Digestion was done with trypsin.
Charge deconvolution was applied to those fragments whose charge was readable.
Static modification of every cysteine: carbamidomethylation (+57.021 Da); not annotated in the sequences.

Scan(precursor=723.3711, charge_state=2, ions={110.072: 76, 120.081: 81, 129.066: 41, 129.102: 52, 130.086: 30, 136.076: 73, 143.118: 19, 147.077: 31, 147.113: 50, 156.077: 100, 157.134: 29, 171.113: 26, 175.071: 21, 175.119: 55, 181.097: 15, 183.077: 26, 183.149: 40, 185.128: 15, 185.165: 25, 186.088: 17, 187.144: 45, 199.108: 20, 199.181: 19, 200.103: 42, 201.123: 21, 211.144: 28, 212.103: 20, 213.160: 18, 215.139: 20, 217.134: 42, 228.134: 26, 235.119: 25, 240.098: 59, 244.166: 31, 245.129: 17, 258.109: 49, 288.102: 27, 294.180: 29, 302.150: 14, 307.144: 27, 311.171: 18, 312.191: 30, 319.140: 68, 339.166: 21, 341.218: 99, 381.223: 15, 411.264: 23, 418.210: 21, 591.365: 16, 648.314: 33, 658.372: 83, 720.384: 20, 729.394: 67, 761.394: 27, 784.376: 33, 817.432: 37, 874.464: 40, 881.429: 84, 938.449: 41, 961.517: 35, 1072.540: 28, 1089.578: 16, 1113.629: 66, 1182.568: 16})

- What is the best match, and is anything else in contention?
  EQVQSLINNLCK (prob. 0.99)

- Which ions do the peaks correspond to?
  - b2-H2O, 240.098
- y1-H2O, 129.102
- y1, 147.113
- b2, 258.109
- y8, 961.517
- y5, 648.314
- y1-NH3, 130.086
- y9-NH3, 1072.540
- y2, 307.144
- y6, 761.394
- b3-H2O, 339.166
- y9, 1089.578